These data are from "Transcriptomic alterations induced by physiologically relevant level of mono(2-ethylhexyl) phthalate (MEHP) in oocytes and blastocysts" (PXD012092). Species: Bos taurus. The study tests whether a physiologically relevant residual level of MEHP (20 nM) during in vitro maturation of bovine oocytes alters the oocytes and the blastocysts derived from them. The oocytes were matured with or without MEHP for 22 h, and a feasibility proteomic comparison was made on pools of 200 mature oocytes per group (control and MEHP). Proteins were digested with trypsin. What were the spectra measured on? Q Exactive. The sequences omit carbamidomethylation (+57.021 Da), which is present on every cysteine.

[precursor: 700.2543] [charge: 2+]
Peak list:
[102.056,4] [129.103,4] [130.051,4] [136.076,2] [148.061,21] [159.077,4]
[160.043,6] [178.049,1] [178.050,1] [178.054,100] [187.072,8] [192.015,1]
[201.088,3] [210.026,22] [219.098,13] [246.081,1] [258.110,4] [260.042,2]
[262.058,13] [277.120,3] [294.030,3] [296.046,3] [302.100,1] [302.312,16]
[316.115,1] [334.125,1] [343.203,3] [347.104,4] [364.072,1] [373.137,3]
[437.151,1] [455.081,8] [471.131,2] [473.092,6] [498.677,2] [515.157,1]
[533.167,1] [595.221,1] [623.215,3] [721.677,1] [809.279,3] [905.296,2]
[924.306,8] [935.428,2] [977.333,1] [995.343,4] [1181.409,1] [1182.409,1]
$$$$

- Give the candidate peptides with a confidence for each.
  FECGEGEDAADAE
Confidence: near certain, 99%

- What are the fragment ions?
  y1 148.061
y2 219.098
b8 924.306
b9 995.343
y1-H2O 130.051
ECG internal 347.104
DAA internal 258.110
imm(E) 102.056
b5 623.215
y2-H2O 201.088
GEGE internal 373.137
b2 277.120
b7 809.279
y3 334.125
b3 437.151
b9-H2O 977.333
b11 M+1 1182.409
b11 1181.409
y3-H2O 316.115
GED internal 302.100
a5 595.221

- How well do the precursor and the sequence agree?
  The expected m/z is 700.2514, making the error +4.2 ppm.

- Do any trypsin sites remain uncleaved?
  Zero.

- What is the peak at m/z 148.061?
  The peak at m/z 148.061 is the ion y1, which here means the last residue (E), charge 1+.

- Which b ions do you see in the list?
  b2, b3, b5, b7, b8, b9 and b11.